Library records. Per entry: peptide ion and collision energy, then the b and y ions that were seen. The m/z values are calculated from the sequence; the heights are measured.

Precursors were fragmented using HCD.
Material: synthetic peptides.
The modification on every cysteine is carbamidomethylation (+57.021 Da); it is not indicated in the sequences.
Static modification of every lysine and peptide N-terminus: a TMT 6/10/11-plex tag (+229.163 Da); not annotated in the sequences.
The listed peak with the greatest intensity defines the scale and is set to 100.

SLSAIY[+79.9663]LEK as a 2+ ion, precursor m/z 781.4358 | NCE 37
317.202 59 b_1
376.276 100 y_1
430.286 35 b_2
505.318 19 y_2
517.318 42 b_3
588.355 46 b_4
618.402 16 y_3
701.440 31 b_5
861.432 24 y_4
944.469 12 b_6
974.516 12 y_5
1045.553 9 y_6
1057.553 6 b_7
1132.585 12 y_7
1186.596 12 b_8
1245.669 5 y_8

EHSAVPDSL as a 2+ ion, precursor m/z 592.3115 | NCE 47
110.071 15 imm. H
132.102 18 y_1
219.134 22 y_2
327.674 15 b_4++
334.161 3 y_3
359.213 76 b_1
413.209 6 y_8++
431.214 8 y_4
496.272 72 b_2
583.304 100 b_3
654.341 59 b_4
753.409 6 b_5

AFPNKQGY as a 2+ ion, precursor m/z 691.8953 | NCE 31
182.081 4 y_1
301.207 58 b_1
448.276 43 b_2
468.261 8 y_6++
508.818 15 b_5++
541.795 6 y_7++
572.848 32 b_6++
659.371 12 b_4
724.419 8 y_4
838.462 7 y_5
935.515 100 y_6
1082.583 42 y_7

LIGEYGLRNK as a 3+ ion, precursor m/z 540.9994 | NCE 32
343.254 17 b_1
376.276 13 y_1
408.766 2 y_5++
456.338 7 b_2
490.298 100 y_6++
513.360 8 b_3
554.819 1 y_7++
566.340 9 b_8++
583.330 14 y_8++
623.361 5 b_9++
639.872 23 y_9++
642.402 43 b_4
805.466 4 b_5
862.487 10 b_6
975.571 2 b_7